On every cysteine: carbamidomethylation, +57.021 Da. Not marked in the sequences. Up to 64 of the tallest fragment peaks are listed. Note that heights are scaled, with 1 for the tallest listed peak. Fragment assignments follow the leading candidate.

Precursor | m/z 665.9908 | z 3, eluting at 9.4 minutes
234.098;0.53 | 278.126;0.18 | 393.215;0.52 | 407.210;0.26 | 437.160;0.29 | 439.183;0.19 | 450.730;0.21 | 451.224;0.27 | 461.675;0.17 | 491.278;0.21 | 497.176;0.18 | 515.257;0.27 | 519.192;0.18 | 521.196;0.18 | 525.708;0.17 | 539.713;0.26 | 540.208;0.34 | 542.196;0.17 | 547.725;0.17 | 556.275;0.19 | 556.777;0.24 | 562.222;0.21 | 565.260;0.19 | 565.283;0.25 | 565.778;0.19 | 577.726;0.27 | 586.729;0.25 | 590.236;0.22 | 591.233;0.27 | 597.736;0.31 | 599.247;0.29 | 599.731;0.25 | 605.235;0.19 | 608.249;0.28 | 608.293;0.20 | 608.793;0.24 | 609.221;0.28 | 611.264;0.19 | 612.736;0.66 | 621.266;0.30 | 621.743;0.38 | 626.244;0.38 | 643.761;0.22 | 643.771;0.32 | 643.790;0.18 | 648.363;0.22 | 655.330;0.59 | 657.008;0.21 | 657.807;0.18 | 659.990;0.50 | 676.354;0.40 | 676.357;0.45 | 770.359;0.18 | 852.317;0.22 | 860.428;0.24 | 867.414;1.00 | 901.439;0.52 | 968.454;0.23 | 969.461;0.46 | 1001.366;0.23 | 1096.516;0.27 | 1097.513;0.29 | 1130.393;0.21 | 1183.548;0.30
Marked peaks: 655.330 is y4 | 770.359 is y5 | 867.414 is y6 | 968.454 is y7 | 1096.516 is y8 | 1183.548 is y9 | 901.439 is y14^2+ | 278.126 is b3 | 676.357 is b6 | 407.210 is b7^2+ | 450.730 is b8^2+ | 565.283 is b10^2+ | 556.275 is b10-18^2+ | 556.777 is b10-17^2+ | 648.363 is a6 | 659.990 is precursor-18^3+ | 1097.513 is y8 isotope
Best hit: GHT(-h2o)LVWHSQTPDWFFR, probability 0.85
Modifications: dehydration on T3
Calculated monoisotopic mass: 1994.9540 Da
Explained intensity: 32%
Backbone bonds with an ion: 9 of 15
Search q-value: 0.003
From protein: Beta-xylanase (Cthe_1838, A3DGI0)
Residues: 288-303

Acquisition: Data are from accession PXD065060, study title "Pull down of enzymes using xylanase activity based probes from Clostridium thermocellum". The sample under study is from Acetivibrio thermocellus DSM 2360. Conditions of this sample: strain: DSM 2360; material: secretome; medium: MTC medium with cellobiose. Peptides were generated by digestion with trypsin. Spectra from timsTOF HT.